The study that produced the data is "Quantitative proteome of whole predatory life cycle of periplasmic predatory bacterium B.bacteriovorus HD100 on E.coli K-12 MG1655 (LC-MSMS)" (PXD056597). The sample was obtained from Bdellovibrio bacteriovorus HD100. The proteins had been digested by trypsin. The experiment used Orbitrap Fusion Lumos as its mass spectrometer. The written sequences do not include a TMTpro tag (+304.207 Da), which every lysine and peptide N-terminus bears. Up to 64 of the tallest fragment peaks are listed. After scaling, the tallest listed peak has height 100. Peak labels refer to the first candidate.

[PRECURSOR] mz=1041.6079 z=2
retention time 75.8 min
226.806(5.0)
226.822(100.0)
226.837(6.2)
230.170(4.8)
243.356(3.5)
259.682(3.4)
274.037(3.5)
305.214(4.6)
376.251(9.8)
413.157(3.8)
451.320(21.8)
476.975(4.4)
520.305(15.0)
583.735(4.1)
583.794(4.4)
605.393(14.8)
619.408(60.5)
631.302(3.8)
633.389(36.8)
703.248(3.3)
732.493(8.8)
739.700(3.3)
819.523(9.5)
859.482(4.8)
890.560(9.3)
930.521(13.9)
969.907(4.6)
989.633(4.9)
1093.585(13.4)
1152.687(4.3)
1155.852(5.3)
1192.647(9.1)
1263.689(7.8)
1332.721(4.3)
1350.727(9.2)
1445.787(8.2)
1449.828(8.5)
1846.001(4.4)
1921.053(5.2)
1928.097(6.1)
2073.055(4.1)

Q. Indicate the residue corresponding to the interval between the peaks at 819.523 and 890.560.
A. A gap of 71.037 fits alanine (A), residue mass 71.037.

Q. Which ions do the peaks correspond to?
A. {"619.408": "y3", "633.389": "b4", "451.320": "y1", "520.305": "b3", "605.393": "a4", "930.521": "b7", "1093.585": "b8", "376.251": "b1", "819.523": "y5", "890.560": "y6", "1350.727": "b11", "1192.647": "b9", "732.493": "y4", "1449.828": "y11", "1445.787": "b12-H2O", "1263.689": "b10", "989.633": "y7", "859.482": "b6", "305.214": "whole tag", "1332.721": "b11-H2O", "1152.687": "y8"}

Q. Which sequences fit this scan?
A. ASGLPEAYVASLPAK, 0.99

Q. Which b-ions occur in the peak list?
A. b1, b3, b4, b6, b7, b8, b9, b10 and b11.

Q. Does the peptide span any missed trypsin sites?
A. Missed cleavages: none.